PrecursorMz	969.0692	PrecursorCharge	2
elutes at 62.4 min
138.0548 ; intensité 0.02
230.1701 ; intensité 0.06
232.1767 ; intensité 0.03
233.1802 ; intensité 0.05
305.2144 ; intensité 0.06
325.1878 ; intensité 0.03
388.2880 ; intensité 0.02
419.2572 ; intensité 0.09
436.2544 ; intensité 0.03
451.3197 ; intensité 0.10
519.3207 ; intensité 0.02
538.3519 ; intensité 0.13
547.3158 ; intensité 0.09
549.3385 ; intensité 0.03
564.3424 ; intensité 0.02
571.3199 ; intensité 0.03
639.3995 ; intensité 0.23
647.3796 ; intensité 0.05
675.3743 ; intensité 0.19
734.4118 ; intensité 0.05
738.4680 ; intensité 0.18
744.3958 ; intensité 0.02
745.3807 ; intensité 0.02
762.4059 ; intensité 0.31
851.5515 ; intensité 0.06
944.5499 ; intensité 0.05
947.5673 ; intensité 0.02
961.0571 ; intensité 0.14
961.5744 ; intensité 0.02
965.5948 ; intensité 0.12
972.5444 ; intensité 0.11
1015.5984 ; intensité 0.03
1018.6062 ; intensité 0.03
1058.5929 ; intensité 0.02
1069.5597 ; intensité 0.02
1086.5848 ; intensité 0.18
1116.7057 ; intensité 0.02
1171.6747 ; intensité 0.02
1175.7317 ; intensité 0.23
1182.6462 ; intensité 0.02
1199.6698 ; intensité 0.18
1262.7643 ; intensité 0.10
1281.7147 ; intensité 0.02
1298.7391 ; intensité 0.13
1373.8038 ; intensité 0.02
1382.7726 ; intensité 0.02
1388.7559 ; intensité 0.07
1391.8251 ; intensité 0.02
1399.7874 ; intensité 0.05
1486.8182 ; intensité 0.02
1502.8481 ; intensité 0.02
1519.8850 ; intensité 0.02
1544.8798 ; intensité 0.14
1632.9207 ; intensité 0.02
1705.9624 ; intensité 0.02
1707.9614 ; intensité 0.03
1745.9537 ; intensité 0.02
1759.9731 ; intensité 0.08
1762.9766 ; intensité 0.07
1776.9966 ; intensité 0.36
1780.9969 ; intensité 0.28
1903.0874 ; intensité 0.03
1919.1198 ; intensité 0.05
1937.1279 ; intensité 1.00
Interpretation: [TMTpro]-NQQSPINIVTSK[TMTpro]
How sure: 99%
Formula: C72[13C]14H147N19[15N]4O26; Mass error: -0.0 ppm; Share of listed intensity explained: 69%; Cleavages seen: 10 of 11; Measured neutral mass: 1936.124 Da; Order not shown by the fragments: P5-I6
Fragment assignments:
138.0548 ; intensité 0.02 "?"
230.1701 ; intensité 0.06 "?"
232.1767 ; intensité 0.03 "?"
233.1802 ; intensité 0.05 "?"
305.2144 ; intensité 0.06 "tag ion"
325.1878 ; intensité 0.03 "internal-PIN"
388.2880 ; intensité 0.02 "?"
419.2572 ; intensité 0.09 "b1"
436.2544 ; intensité 0.03 "?"
451.3197 ; intensité 0.10 "y1"
519.3207 ; intensité 0.02 "a2"
538.3519 ; intensité 0.13 "y2"
547.3158 ; intensité 0.09 "b2"
549.3385 ; intensité 0.03 "?"
564.3424 ; intensité 0.02 "?"
571.3199 ; intensité 0.03 "?"
639.3995 ; intensité 0.23 "y3"
647.3796 ; intensité 0.05 "a3"
675.3743 ; intensité 0.19 "b3"
734.4118 ; intensité 0.05 "a4"
738.4680 ; intensité 0.18 "y4"
744.3958 ; intensité 0.02 "b4-H2O"
745.3807 ; intensité 0.02 "b4-NH3"
762.4059 ; intensité 0.31 "b4"
851.5515 ; intensité 0.06 "y5"
944.5499 ; intensité 0.05 "a6"
947.5673 ; intensité 0.02 "?"
961.0571 ; intensité 0.14 "?"
961.5744 ; intensité 0.02 "?"
965.5948 ; intensité 0.12 "y6"
972.5444 ; intensité 0.11 "b6"
1015.5984 ; intensité 0.03 "?"
1018.6062 ; intensité 0.03 "?"
1058.5929 ; intensité 0.02 "a7"
1069.5597 ; intensité 0.02 "b7-NH3"
1086.5848 ; intensité 0.18 "b7"
1116.7057 ; intensité 0.02 "?"
1171.6747 ; intensité 0.02 "a8"
1175.7317 ; intensité 0.23 "y8"
1182.6462 ; intensité 0.02 "b8-NH3"
1199.6698 ; intensité 0.18 "b8"
1262.7643 ; intensité 0.10 "y9"
1281.7147 ; intensité 0.02 "b9-NH3"
1298.7391 ; intensité 0.13 "b9"
1373.8038 ; intensité 0.02 "y10-NH3"
1382.7726 ; intensité 0.02 "?"
1388.7559 ; intensité 0.07 "?"
1391.8251 ; intensité 0.02 "?"
1399.7874 ; intensité 0.05 "b10"
1486.8182 ; intensité 0.02 "b11"
1502.8481 ; intensité 0.02 "?"
1519.8850 ; intensité 0.02 "?"
1544.8798 ; intensité 0.14 "?"
1632.9207 ; intensité 0.02 "?"
1705.9624 ; intensité 0.02 "?"
1707.9614 ; intensité 0.03 "?"
1745.9537 ; intensité 0.02 "?"
1759.9731 ; intensité 0.08 "?"
1762.9766 ; intensité 0.07 "?"
1776.9966 ; intensité 0.36 "?"
1780.9969 ; intensité 0.28 "?"
1903.0874 ; intensité 0.03 "?"
1919.1198 ; intensité 0.05 "?"
1937.1279 ; intensité 1.00 "precursor"

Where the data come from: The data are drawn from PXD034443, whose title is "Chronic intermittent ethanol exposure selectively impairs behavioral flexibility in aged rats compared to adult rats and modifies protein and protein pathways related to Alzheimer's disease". The sample comes from Rattus norvegicus. Conditions of this sample: material: hippocampus; time: aged (70 weeks old at start); tmt mix: ethanol gavage and water gavage rats; fraction: 10. Protease for the digest: trypsin. Mass spectrometer: Q Exactive HF.